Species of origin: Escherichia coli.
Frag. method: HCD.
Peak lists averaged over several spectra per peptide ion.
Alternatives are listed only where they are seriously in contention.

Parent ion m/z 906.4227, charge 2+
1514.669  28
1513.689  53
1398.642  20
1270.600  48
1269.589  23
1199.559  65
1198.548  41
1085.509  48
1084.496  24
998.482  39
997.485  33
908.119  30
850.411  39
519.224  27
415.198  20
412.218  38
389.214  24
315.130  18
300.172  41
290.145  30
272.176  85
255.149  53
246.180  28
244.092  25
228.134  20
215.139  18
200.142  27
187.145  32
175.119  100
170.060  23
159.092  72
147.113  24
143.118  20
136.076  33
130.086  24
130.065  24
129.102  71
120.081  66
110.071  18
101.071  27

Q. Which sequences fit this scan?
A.
* WLDQANSFC(cam)STLVDR, confident, 99%

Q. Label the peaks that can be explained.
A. immonium Q (101.071), immonium F (120.081), immonium W (159.092), y1 (175.119), int. TL-28 (187.145), int. TL (215.139), int. DQ (244.092), a2 (272.176), y2 (290.145), b2 (300.172), int. DQA (315.130), y3 (389.214), b3 (415.198), y7 (850.411), y8 (997.485), y8 M+1 (998.482), y9 (1084.496), y10 (1198.548), y11 (1269.589)

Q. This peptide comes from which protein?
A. Altronate oxidoreductase (uxaB, P0A6L7), residues 200 to 214.

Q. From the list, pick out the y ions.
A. y1, y2, y3, y7, y8, y9, y10 and y11.